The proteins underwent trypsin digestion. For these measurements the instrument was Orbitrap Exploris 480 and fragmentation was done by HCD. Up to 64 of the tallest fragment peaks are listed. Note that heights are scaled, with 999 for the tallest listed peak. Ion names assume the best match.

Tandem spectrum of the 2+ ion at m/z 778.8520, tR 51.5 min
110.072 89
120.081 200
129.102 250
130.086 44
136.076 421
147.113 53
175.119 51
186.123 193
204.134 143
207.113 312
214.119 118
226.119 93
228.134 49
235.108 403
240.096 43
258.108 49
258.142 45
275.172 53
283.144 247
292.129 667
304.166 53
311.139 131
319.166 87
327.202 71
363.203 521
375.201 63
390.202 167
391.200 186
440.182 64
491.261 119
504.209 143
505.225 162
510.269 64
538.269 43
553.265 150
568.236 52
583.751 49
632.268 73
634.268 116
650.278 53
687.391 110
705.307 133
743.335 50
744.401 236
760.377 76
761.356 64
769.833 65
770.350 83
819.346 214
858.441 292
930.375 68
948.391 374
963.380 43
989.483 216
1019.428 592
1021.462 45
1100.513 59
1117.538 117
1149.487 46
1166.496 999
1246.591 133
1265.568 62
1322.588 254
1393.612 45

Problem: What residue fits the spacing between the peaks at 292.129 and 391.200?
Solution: The spacing comes out at 99.071. That corresponds to valine (V), residue mass 99.068.

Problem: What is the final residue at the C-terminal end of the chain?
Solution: Lysine, symbol K.

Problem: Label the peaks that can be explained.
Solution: 147.113 (y1+ +K), 204.134 (y2+ +G), 319.166 (y3+ +D), 390.202 (y4+ +A), 505.225 (y5+ +D), 634.268 (y6+ +E), 705.307 (y7+ +A), 819.346 (y8+ +N), 948.391 (y9+ +E), 1019.428 (y10+ +A), 1166.496 (y11+ +F), 583.751 (y11++), 1265.568 (y12+ +V), 1322.588 (y13+ +G), 1393.612 (y14+ +A), 235.108 (b2+ +YA), 292.129 (b3+ +G), 391.200 (b4+ +V), 538.269 (b5+ +F), 129.102 (y1-H2O+), 130.086 (y1-NH3+), 186.123 (y2-H2O+), 930.375 (y9-H2O+), 1149.487 (b11-H2O+), 207.113 (a2+), 363.203 (a4+), 510.269 (a5+), 769.833 (prec-H2O++), 228.134 (int(AGV)), 304.166 (int(GVF)), 375.201 (int(AGVF)), 120.081 (imm(F)), 136.076 (imm(Y))

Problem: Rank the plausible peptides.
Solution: YAGVFAENAEDADGK
Reliability: 99%
Probably mixed in: FYEQMNGPVTAGSR [z=2] - 175.119 (y1+), 311.139 (b2+), 440.182 (b3+), 491.261 (y5+), 744.401 (y8+), 858.441 (y9+), 989.483 (y10+), 1117.538 (y11+), 1246.591 (y12+)